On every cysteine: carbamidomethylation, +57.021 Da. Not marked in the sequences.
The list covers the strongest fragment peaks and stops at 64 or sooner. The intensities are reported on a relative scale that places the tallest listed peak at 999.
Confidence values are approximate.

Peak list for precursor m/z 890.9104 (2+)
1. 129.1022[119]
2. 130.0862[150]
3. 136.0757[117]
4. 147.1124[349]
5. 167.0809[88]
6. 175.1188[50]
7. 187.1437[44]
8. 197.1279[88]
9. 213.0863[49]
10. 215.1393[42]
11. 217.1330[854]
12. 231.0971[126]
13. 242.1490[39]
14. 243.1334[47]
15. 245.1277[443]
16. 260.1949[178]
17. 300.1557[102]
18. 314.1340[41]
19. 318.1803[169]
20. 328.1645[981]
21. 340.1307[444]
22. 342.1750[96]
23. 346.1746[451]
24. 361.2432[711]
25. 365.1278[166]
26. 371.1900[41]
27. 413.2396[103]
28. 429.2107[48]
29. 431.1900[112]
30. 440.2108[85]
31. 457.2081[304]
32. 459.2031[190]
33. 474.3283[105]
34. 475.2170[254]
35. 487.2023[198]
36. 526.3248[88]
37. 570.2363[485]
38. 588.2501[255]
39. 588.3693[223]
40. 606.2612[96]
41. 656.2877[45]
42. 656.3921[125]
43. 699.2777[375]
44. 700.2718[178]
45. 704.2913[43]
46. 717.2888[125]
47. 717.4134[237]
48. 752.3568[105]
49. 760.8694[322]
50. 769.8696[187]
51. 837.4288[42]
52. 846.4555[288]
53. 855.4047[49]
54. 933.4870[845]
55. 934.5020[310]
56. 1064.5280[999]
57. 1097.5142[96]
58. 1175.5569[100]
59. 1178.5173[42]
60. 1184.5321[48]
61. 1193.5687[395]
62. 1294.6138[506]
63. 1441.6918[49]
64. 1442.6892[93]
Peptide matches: {"[Gln->pyro-Glu]-QMPFTEMSEENITIK": "confident"}
Mods: cyclisation to pyroglutamate on the N-terminus | Error: +0.2 ppm | Intensity explained: 80% | Bonds covered: 13 of 14 | Organism: Homo sapiens | Precursor neutral mass: 1779.806 Da | Residues the ladder does not order: Q1-M2
Identified fragments: 129.1022: y1-H2O, 130.0862: y1-NH3, 147.1124: y1, 187.1437: int IT-CO, 197.1279: int IT-H2O, 213.0863: int TE-H2O, 215.1393: int IT, 217.1330: int PF-CO, 231.0971: int TE, 245.1277: int PF, 260.1949: y2, 328.1645: int PFT-H2O, 340.1307: b3, 346.1746: int PFT, 361.2432: y3, 459.2031: a4, 474.3283: y4, 475.2170: int PFTE, 487.2023: b4, 570.2363: b5-H2O, 588.2501: b5, 588.3693: y5, 606.2612: int PFTEM, 699.2777: b6-H2O, 717.2888: b6, 717.4134: y6, 760.8694: y13-H2O 2+, 769.8696: y13 2+, 846.4555: y7, 933.4870: y8, 1064.5280: y9, 1175.5569: y10-H2O, 1193.5687: y10, 1294.6138: y11, 1441.6918: y12

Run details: The sample material stems from Homo sapiens. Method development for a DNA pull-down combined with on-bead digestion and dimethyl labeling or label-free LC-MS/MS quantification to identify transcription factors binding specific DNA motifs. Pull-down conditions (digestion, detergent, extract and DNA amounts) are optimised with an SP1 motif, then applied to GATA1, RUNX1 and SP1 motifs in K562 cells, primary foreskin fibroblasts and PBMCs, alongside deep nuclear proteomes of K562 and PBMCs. Sample details: strain: K562; treatment: none (nuclear proteome); extract: nuclear extract, FASP digest; method: label-free, SAX fractionation; fraction: SAX pH 3. Enzyme: trypsin. Note that fragmentation was by HCD.